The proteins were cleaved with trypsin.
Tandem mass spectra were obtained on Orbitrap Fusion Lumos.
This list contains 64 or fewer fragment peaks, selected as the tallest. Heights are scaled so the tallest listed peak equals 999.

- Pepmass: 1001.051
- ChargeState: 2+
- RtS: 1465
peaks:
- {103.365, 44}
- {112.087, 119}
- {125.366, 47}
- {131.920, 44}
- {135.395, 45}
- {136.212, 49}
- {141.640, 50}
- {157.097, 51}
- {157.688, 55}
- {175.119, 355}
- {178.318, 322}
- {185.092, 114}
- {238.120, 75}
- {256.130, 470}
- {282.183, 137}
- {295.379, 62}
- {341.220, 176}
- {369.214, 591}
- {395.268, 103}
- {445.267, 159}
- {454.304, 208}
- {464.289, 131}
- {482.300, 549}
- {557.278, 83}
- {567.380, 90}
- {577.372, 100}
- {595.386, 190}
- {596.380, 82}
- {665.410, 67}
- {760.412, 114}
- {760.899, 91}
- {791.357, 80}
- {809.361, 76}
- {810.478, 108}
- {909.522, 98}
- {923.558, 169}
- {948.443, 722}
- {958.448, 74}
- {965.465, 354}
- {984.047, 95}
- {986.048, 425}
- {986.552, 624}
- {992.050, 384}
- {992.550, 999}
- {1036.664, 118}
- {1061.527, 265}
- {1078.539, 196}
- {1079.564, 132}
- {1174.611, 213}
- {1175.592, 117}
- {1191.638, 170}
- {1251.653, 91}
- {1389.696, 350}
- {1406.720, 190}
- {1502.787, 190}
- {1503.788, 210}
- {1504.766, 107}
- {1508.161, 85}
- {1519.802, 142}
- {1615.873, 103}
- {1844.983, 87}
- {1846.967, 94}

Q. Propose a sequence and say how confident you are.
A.
* SPALLLSQLLPYMENRR | 99%

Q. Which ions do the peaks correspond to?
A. 112.087 -> R-NH3 immonium, 157.097 -> a2, 175.119 -> y1, 185.092 -> b2, 238.120 -> b3-H2O, 256.130 -> b3, 282.183 -> PAL internal, 341.220 -> a4, 369.214 -> b4, 395.268 -> PALL internal, 445.267 -> y3, 454.304 -> a5, 464.289 -> b5-H2O, 482.300 -> b5, 557.278 -> y4-NH3, 577.372 -> b6-H2O, 595.386 -> b6, 760.412 -> y12++, 791.357 -> PYMENR internal, 810.478 -> b8, 923.558 -> b9, 948.443 -> y7-NH3, 965.465 -> y7, 992.050 -> precursor-H2O++, 992.550 -> precursor-NH3++, 1061.527 -> y8-NH3, 1078.539 -> y8, 1174.611 -> y9-NH3, 1191.638 -> y9, 1389.696 -> y11-NH3, 1406.720 -> y11, 1502.787 -> y12-NH3, 1503.788 -> y12-NH3 iso1, 1519.802 -> y12, 1615.873 -> y13-NH3